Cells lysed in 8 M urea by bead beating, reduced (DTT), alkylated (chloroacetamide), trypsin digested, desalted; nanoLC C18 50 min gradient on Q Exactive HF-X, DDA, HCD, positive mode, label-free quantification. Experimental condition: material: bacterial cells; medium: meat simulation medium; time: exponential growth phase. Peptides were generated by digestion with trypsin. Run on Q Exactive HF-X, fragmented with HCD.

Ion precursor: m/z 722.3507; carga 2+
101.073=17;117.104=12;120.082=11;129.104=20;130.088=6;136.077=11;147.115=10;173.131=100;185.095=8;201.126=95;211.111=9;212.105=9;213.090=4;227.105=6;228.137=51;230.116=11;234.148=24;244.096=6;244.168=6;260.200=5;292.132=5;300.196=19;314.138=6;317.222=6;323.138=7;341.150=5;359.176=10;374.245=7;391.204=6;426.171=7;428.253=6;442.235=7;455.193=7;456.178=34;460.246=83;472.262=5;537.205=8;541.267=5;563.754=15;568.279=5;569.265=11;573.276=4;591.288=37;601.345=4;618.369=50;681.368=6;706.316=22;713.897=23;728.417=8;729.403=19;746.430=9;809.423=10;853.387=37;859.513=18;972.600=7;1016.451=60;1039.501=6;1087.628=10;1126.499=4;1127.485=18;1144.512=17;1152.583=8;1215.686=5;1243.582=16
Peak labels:
  147.115 y1 +K
  234.148 y2 +S
  460.246 y4 +PE
  591.288 y5 +M
  706.316 y6 +D
  853.387 y7 +F
  1016.451 y8 +Y
  1144.512 y9 +Q
  1243.582 y10 +V
  201.126 b2 +SI
  300.196 b3 +V
  428.253 b4 +Q
  129.104 y1-H2O
  130.088 y1-NH3
  442.235 y4-H2O
  573.276 y5-H2O
  1126.499 y9-H2O
  1127.485 y9-NH3
  563.754 y9-H2O++
  173.131 a2
  227.105 internal PE
  228.137 internal VQ
  292.132 internal QY
  314.138 internal PES
  391.204 internal VQY
  426.171 internal YFD
  101.073 immonium Q
  120.082 immonium F
  136.077 immonium Y
Best candidate: SIVQYFDMPESK
Posterior probability: 90%
Matched intensity: 67%
Backbone bonds with an ion: 9 of 11
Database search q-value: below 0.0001
Observed mass: 1442.687 Da
Residues the ladder does not order: S1-I2, P9-E10